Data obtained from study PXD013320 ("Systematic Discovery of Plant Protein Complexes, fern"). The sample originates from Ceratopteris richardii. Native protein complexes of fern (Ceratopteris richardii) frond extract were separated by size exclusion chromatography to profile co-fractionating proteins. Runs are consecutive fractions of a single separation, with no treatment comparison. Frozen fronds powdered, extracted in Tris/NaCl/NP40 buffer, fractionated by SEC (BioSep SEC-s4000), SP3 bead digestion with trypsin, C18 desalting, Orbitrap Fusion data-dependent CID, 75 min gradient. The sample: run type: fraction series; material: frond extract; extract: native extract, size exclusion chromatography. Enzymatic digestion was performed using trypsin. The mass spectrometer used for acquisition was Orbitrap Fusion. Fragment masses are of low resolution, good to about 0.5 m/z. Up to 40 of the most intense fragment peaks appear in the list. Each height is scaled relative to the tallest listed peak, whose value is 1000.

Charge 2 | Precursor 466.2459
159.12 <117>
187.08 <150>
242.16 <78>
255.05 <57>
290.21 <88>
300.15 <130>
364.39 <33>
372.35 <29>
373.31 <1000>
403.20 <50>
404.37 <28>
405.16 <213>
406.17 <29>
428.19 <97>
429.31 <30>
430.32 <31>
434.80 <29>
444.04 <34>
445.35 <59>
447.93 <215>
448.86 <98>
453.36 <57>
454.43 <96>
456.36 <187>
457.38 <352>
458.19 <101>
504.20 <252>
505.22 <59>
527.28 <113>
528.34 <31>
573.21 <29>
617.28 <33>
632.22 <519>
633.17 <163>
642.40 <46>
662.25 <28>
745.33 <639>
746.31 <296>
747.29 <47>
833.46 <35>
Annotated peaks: 290.21 y2, 405.16 y3, 504.20 y4, 632.22 y5, 745.33 y6, 373.31 y6^2+, 187.08 b2, 300.15 b3, 428.19 b4, 527.28 b5, 642.40 b6, 159.12 a2, 457.38 parent-H2O^2+, 406.17 y3 isotope, 429.31 b4 isotope, 505.22 y4 isotope, 528.34 b5 isotope, 633.17 y5 isotope, 746.31 y6 isotope
Possible peptides:
- SVIQVDDR 99%
Molecular formula: C38H66N12O15
Theoretical neutral mass: 930.4771 Da
Mass error: +0.2 ppm
Explained intensity: 76%
Bonds covered: 5 of 7
Protein match: Mitochondrial carnitine/acylcarnitine carrier-like protein (KP509_30G033000, A0A8T2R3E1)
Location: 256-263
Protein's organism: Ceratopteris richardii